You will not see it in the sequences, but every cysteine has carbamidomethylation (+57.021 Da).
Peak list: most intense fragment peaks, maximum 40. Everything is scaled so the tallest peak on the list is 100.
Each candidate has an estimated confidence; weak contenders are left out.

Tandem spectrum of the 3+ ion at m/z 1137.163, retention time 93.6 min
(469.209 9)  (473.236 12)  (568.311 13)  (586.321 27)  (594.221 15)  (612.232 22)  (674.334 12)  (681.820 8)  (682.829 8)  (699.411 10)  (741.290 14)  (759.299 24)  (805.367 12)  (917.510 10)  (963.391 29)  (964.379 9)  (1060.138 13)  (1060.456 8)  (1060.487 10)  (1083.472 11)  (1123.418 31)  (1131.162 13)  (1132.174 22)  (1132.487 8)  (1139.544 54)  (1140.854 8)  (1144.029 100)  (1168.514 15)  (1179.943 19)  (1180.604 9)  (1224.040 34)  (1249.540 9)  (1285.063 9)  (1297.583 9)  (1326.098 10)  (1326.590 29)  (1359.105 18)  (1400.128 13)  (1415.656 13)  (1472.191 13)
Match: SFDFDFGFCPPNTTNSIEHIYDMPDIDSK
Probability correct: 0.90
Backbone bonds with an ion: 8 of 28
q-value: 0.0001
Neutral mass: 3408.467 Da
Stretches of unproven order: S1-D5, P10-I20, Y21-D22, P24-K29
Marked peaks: 594.22 b5-H2O+; 612.23 b5+; 674.33 y6+; 741.29 b6-H2O+; 759.30 b6+; 805.37 y7+; 963.39 b8+; 1083.47 y9+; 1123.42 b9+; 1131.16 precursor-H2O+++; 1144.03 y20++; 1224.04 y21++; 1297.58 y22++; 1326.10 y23++; 1326.59 y23++ M+1

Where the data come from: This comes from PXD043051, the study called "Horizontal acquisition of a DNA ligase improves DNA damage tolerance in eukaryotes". The sample under study is from Adineta vaga. Sample conditions: material: whole animal soluble protein extract. Protein cleavage by trypsin. These spectra were measured on timsTOF Pro.